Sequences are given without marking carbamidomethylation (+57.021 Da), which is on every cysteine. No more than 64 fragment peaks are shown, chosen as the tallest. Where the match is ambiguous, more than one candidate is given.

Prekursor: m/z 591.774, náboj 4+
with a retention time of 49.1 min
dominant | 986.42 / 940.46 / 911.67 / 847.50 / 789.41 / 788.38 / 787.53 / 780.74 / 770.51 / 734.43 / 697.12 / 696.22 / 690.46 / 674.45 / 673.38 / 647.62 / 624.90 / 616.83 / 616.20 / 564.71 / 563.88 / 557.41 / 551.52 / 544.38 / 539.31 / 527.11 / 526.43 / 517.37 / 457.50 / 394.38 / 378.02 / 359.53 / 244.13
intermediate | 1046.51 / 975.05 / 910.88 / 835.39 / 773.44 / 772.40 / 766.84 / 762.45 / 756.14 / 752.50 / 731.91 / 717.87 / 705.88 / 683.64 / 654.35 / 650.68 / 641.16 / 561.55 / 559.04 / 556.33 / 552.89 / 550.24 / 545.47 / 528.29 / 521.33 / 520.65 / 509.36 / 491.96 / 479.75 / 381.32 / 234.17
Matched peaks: 234.17: y2, 381.32: y3, 394.38: y6++, 509.36: b10++, 544.38: y4, 545.47: y4 isotope, 559.04: b11++, 564.71: b15+++, 624.90: y9++, 673.38: y5, 696.22: b13++, 787.53: y6, 788.38: y6 isotope, 789.41: b14++, 910.88: b16++
Match: IADAHRGPAQVDCWNEYFSK, confident
Mods: only the fixed ones
Calculated monoisotopic mass: 2363.0753 Da
Stretches of unproven order: I1-Q10, D12-C13, S19-K20

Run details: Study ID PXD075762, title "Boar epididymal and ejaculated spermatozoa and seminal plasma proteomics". The specimen is from Sus scrofa domesticus. The study characterises the proteomes of boar epididymal spermatozoa, ejaculated spermatozoa and seminal plasma to identify seminal plasma proteins bound to ejaculated sperm. Pooled samples from several boars were separated by SDS-PAGE into 20 gel bands each, and each band was analysed by nanoLC-MS/MS, in technical triplicate for the sperm samples. The digesting enzyme was trypsin. For these measurements the instrument was LTQ Orbitrap Velos and fragmentation was done by CID. The fragment scans are low resolution (about ±0.5 m/z).